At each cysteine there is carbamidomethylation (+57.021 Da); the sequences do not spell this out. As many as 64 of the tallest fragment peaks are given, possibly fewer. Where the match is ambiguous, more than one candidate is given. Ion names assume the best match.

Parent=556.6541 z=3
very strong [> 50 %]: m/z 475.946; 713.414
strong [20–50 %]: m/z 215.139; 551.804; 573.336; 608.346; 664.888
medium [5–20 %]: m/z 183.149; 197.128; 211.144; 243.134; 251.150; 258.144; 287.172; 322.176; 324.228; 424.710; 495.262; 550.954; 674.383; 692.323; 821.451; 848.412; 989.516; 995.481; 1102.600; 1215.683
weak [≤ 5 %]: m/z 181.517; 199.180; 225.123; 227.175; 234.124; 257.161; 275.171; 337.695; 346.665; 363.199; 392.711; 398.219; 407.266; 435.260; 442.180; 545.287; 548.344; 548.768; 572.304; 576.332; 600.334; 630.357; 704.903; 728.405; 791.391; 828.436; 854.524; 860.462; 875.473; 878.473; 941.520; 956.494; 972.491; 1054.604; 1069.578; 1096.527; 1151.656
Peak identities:
- internal LP-CO, 183.149
- internal LL-CO, 199.180
- internal LP, 211.144
- a2, 215.139
- b2-H2O, 225.123
- internal LL, 227.175
- b2, 243.134
- y2-H2O, 257.161
- y2-NH3, 258.144
- y2, 275.171
- b3-H2O, 322.176
- internal LPL, 324.228
- b4-H2O, 435.260
- y12+++, 475.946
- y8++, 495.262
- b5-H2O, 548.344
- y9++, 551.804
- y5, 572.304
- y10++, 608.346
- y11++, 664.888
- y12-NH3++, 704.903
- y12++, 713.414
- y6, 728.405
- y7, 875.473
- y8-NH3, 972.491
- y8, 989.516
- y9, 1102.600
- y10, 1215.683
Match: ELPLLLNFRPAEQK (prob. 99%)
Error: -0.1 ppm | Explained intensity: 70% | Cleavages seen: 9 of 13 | Measured neutral mass: 1666.940 Da | Order taken from the database: E1-L2, P10-E12, Q13-K14

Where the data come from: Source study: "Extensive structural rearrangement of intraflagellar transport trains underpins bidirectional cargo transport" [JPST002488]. The sample was taken from Chlamydomonas reinhardtii. The sample: strain: CC-4422 (dhc1b-3, mt+); genotype: dhc1b-3 temperature-sensitive dynein-2 heavy chain mutant; material: cilia; treatment: 34 °C for 10 hours, in situ DSSO cross-linking; medium: Tris-acetate-phosphate (TAP); extract: DSSO cross-linked peptides, size exclusion chromatography fraction; fraction: SEC C4. Proteins were cut into peptides with trypsin. Instrument = Orbitrap Eclipse.